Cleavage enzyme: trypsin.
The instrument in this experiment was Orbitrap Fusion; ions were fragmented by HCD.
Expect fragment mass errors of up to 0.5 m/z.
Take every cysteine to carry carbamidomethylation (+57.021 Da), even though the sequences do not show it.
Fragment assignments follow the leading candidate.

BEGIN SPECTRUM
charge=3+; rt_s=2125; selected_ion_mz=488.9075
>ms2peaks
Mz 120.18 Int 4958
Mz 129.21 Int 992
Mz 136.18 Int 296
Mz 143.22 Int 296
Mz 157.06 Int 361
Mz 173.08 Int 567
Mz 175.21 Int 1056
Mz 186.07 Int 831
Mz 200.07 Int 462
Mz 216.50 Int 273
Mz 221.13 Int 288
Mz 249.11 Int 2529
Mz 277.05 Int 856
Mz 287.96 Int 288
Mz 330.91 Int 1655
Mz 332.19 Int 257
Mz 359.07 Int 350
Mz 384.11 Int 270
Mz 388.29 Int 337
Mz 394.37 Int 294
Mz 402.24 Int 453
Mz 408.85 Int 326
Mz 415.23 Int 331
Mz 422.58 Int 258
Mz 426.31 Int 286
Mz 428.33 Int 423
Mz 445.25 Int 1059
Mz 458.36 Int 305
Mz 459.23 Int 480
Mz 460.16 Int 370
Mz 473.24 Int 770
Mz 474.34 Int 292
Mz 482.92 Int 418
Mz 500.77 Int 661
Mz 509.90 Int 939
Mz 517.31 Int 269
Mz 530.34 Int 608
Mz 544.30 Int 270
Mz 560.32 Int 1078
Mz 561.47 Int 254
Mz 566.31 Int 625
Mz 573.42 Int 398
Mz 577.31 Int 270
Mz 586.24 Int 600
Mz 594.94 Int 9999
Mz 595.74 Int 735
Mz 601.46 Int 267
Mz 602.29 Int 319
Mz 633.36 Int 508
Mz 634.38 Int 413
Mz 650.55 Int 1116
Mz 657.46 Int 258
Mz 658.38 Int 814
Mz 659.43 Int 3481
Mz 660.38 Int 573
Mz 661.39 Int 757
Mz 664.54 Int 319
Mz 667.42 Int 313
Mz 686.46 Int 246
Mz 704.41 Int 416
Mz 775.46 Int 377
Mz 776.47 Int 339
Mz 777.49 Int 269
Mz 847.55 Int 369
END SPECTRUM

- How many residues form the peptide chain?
  12 residues long.

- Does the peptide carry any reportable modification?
  No.

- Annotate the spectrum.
  immonium F (120.18), y1 (175.21), a2 (249.11), b2 (277.05), y5^2+ or y2 (330.91), y6^2+ (388.29), y7^2+ (445.25), y8^2+ (509.90), y9^2+ (566.31), y10^2+ (594.94), y11-18^2+ (650.55), y11^2+ (659.43), y6 (775.46)

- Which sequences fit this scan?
    FEGLENDVETRR [confident, 99%]

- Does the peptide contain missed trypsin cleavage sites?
  The sequence shows 1: after R11.

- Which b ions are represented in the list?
  b2.